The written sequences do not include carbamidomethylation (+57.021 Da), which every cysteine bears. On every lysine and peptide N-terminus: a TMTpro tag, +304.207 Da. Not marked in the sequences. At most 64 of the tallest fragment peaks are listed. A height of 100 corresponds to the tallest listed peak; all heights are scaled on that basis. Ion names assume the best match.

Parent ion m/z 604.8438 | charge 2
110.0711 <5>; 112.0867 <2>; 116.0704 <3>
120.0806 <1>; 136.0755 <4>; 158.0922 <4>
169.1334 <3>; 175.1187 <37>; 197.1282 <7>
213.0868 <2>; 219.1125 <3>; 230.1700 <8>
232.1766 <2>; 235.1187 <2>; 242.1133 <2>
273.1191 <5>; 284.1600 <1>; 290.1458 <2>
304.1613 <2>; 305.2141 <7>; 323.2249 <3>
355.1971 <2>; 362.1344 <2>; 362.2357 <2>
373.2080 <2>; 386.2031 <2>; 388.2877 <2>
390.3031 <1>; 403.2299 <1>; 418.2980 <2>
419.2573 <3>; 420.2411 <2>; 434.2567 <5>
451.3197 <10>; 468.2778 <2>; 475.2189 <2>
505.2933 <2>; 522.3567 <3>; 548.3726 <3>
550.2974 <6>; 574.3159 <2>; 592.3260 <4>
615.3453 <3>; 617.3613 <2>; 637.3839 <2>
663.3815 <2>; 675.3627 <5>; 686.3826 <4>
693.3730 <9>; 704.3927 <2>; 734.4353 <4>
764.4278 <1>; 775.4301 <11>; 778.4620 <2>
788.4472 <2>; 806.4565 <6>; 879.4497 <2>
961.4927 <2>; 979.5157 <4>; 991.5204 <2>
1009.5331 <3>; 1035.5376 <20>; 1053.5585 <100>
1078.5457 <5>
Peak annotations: 175.1187 (y1 +R), 290.1458 (y2 +D), 403.2299 (y3 +I), 617.3613 (y5 +TL), 704.3927 (y6 +S), 775.4301 (y7 +A), 434.2567 (b1 +E), 505.2933 (b2 +A), 592.3260 (b3 +S), 693.3730 (b4 +T), 806.4565 (b5 +L), 158.0922 (y1-17), 273.1191 (y2-17), 386.2031 (y3-17), 686.3826 (y6-18), 574.3159 (b3-18), 675.3627 (b4-18), 788.4472 (b5-18), 778.4620 (a5), 373.2080 (internal-ASTL), 112.0867 (imm(R-17)), 305.2141 (intact tag)
Sequence: EASTLIDR [0.99]
Mods: only the fixed ones
Molecular formula: C45[13C]7H90N12[15N]2O18
Explained intensity: 33%
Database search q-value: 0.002
Protein: Band 4.1-like protein 2 (Epb41l2, O70318)
Protein positions: 520-527
Protein's organism: Mus musculus
Precursor neutral mass: 1207.673 Da
Order taken from the database: none

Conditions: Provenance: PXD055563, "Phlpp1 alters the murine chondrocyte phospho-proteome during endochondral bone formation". Sample source (organism): Mus musculus. Experimental condition: material: chondrocytes; extract: total protein (unenriched); fraction: 04. Protease: trypsin. Instrument: Orbitrap Fusion Lumos.